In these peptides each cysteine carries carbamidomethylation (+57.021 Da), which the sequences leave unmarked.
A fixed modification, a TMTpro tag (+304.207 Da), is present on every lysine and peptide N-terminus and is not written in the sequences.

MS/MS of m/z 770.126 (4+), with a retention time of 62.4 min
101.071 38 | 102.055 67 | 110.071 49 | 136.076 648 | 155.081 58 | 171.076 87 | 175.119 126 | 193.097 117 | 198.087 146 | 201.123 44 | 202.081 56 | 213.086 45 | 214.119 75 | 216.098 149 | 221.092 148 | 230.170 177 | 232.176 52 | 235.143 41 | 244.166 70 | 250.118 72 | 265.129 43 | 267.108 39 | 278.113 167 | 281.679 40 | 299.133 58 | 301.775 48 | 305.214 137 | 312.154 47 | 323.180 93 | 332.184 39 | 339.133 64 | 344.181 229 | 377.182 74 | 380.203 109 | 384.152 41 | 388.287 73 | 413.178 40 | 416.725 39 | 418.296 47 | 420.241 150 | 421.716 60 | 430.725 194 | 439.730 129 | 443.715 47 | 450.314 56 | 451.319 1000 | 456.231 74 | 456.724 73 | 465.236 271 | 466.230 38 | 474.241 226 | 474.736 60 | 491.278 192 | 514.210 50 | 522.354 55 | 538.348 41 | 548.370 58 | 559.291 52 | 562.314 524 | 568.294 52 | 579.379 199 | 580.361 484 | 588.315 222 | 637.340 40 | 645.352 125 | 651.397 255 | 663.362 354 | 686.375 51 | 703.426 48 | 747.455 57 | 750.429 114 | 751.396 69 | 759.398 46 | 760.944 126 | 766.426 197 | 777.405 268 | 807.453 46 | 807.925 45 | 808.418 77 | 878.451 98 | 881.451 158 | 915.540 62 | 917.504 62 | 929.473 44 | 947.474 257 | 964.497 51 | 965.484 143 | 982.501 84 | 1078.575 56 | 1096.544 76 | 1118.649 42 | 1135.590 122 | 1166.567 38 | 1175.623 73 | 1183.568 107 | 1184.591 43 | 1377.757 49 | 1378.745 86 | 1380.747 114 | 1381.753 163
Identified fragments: y1 +K at 451.319, y2 +E at 580.361, y3 +A at 651.397, y4 +D at 766.426, y5 +D at 881.451, y6 +T at 982.501, y7 +N at 1096.544, y8 +S at 1183.568, b1 +D at 420.241, b2 +A at 491.278, b3 +A at 562.314, b4 +T at 663.362, b5 +N at 777.405, b6 +T at 878.451, b7 +S at 965.484, b8 +L at 1078.575, b9 +G at 1135.590, y2-H2O++ at 281.679, y6-H2O at 964.497, b4-H2O at 645.352, b5-H2O at 759.398, b7-H2O at 947.474, int GY-CO at 193.097, int TN-H2O at 198.087, int SL at 201.123, int SN at 202.081, int VN at 214.119, int TN at 216.098, int GY at 221.092, int NY-CO at 250.118, int NY at 278.113, int YVN at 377.182, int YGY at 384.152, imm(E) at 102.055, imm(Y) at 136.076, cleaved tag at 305.214
Proposed peptide: DAATNTSLGYGYVNYSNTDDAEK (confident)
Modified residues: only the fixed ones
Formula: C120[13C]14H203N29[15N]4O49
Monoisotopic mass: 3076.4758 Da
Cleavages seen: 17 of 22
Precursor neutral mass: 3076.475 Da
Stretches of unproven order: Y10-Y15

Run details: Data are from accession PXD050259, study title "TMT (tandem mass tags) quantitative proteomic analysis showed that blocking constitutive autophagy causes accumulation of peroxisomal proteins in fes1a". The sample was obtained from Arabidopsis thaliana. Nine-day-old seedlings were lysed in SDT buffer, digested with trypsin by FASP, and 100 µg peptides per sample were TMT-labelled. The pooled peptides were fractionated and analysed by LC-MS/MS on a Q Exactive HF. The sample: material: seedlings; medium: MS solid medium. The digestion used trypsin. Instrument used: Q Exactive HF. Fragmentation used: HCD.